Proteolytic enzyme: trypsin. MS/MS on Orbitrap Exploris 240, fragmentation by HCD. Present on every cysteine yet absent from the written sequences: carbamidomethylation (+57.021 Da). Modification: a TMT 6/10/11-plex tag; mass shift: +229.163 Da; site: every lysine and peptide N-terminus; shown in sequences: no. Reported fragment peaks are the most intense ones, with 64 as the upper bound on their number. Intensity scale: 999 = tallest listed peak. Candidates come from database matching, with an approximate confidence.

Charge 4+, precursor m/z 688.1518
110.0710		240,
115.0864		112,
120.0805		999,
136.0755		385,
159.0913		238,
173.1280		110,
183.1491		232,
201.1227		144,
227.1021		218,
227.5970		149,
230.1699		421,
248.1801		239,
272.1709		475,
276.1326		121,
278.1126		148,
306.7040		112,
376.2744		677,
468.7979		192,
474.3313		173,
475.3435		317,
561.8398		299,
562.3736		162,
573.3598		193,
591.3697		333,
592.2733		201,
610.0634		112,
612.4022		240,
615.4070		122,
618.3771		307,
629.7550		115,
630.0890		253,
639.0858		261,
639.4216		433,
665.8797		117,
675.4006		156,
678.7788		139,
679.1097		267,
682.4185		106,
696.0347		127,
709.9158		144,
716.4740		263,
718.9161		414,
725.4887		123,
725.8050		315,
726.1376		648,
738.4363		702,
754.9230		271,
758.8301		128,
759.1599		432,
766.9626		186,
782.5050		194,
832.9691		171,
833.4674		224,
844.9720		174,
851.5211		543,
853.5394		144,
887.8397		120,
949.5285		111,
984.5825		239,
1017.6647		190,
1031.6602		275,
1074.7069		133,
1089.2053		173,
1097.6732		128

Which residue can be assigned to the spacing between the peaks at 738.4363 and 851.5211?
A gap of 113.0848 fits leucine or isoleucine (L/I), residue mass 113.0841.

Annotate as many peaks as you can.
  110.0710 imm. H
  120.0805 imm. F
  230.1699 intact tag
  306.7040 y3 2+
  376.2744 y1
  475.3435 y2
  573.3598 b3-H2O
  591.3697 b3
  592.2733 PEIDH internal
  612.4022 y3
  725.4887 y4
  738.4363 b4
  844.9720 y12 2+
  851.5211 b5
  853.5394 y5
  984.5825 y6
  1097.6732 y7

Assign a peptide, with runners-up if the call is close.
LFTFLPLPEIDHIMQLHVK
Estimated probability: 0.99
Other candidates: none

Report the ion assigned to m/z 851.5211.
m/z 851.5211 is identified as b5, representing the first 5 residues (LFTFL), charge 1+.

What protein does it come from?
Tyrosine--tRNA ligase, mitochondrial (Yars2, Q8BYL4), residues 315 to 333.